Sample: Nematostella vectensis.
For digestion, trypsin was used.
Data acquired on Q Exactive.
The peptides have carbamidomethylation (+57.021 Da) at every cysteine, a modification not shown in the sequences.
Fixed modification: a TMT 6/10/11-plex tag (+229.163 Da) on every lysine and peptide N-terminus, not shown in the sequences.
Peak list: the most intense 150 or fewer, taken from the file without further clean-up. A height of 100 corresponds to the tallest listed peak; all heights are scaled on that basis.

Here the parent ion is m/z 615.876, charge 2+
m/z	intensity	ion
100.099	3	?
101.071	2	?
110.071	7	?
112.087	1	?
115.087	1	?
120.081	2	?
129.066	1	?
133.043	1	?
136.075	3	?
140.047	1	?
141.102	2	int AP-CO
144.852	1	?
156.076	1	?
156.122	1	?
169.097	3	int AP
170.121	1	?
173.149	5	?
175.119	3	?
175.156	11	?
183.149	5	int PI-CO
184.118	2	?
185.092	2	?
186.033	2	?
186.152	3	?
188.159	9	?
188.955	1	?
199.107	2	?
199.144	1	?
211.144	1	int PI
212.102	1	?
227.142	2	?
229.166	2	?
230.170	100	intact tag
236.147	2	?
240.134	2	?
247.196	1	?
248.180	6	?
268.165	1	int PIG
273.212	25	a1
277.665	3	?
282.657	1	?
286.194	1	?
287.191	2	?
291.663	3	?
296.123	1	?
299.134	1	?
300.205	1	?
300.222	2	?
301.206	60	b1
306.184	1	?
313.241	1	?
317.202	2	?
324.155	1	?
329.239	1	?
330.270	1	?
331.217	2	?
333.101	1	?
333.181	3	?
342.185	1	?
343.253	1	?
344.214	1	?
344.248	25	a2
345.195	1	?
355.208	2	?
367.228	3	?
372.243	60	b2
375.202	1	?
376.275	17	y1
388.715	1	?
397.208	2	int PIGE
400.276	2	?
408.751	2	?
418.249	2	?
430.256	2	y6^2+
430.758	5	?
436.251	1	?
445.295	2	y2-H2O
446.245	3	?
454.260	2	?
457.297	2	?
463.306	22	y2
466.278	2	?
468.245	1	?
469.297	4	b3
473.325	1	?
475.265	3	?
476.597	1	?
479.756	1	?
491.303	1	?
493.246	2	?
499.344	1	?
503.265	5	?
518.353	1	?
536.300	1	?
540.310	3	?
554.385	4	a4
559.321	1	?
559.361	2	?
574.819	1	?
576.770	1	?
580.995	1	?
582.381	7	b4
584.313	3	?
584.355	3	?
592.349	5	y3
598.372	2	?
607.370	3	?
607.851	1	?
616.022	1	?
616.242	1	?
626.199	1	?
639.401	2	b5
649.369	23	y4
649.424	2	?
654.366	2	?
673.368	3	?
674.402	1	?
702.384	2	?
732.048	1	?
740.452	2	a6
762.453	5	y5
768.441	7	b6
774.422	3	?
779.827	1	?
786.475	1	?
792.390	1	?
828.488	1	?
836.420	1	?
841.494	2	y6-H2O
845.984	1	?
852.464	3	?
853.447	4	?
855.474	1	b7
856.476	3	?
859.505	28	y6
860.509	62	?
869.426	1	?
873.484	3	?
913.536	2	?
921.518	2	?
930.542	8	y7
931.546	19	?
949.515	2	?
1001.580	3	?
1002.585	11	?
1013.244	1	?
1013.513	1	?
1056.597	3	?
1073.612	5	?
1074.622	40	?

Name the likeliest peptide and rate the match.
AAPIGESK
Confidence in the match: very strong

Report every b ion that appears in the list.
b1, b2, b3, b4, b5, b6 and b7.